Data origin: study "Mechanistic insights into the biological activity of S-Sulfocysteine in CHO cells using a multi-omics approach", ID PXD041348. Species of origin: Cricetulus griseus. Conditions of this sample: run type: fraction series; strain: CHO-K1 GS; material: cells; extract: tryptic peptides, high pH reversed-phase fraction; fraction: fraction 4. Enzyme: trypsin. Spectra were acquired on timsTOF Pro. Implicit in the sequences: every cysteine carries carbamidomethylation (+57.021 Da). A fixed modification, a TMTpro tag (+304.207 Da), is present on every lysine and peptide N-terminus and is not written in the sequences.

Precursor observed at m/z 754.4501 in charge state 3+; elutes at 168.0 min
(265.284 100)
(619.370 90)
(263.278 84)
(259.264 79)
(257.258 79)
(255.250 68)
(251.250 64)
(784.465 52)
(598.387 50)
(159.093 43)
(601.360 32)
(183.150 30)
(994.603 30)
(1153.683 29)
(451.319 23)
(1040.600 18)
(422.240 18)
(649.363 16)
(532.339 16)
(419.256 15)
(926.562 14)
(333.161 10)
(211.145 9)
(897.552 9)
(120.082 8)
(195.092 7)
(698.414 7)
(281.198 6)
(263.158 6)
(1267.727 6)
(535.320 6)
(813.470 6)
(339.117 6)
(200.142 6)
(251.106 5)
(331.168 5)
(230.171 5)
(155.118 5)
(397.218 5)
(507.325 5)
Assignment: NLSPPLNLNPLWFK
Confidence: 0.99
Mods: only the fixed ones
Elemental formula: C96[13C]14H171N21[15N]4O25
Theoretical neutral mass: 2260.3229 Da
Precursor mass error: +2.5 ppm
Backbone bonds with an ion: 12 of 13
Order taken from the database: none
Annotation:
F immonium	120.08
W immonium	159.09
int PL-CO	183.15
int PL	211.15
b1	419.26
int PPLN	422.24
y1	451.32
b2	532.34
int PPLNL	535.32
y2	598.39
b3-H2O	601.36
b3	619.37
int PPLNLN	649.36
b4-H2O	698.41
y3	784.47
b5	813.47
y4	897.55
b6	926.56
y5	994.60
b7	1040.60
b8	1153.68
b9	1267.73